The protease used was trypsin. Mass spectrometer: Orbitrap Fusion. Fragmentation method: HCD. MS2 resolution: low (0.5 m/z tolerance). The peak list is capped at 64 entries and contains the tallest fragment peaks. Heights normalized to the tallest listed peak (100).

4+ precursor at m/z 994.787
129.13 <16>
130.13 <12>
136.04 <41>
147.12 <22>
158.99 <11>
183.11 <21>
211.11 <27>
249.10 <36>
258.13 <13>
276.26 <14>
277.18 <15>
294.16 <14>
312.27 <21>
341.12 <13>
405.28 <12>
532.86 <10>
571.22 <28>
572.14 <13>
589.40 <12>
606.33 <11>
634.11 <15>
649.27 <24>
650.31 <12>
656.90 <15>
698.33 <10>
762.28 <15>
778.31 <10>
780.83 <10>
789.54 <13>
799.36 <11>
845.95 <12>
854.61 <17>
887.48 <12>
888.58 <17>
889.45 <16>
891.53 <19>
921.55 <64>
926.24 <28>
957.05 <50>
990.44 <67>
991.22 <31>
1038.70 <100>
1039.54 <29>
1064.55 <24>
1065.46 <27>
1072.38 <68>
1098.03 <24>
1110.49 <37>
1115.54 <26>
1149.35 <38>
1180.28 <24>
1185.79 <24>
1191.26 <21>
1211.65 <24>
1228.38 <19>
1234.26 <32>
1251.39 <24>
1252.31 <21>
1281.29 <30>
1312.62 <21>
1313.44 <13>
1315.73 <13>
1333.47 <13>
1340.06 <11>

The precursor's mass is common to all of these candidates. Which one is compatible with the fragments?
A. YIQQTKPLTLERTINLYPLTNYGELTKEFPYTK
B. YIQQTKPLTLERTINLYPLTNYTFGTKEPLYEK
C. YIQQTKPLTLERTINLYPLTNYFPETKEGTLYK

(B)
How many b and y ions does each candidate match? 20 for A, 27 for B and 19 for C.

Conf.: 99%
Fragment annotation:
129.13,y1-18
136.04,imm(Y)
147.12,y1
249.10,a2
258.13,y2-18
276.26,y2
277.18,b2
405.28,b3
532.86,y9(2+)
606.33,y10(2+) or a5
649.27,y5
650.31,y5+i
656.90,y11(2+)
762.28,b6
778.31,y6
845.95,y14(2+)
957.05,b16(2+)
990.44,p-18(4+)
1038.70,b17(2+)
1064.55,y9
1072.38,y27(3+)
1180.28,b30(3+)
1211.65,y10
1234.26,y31(3+)
1251.39,b21(2+)
1312.62,y11
1313.44,y11+i
1315.73,b11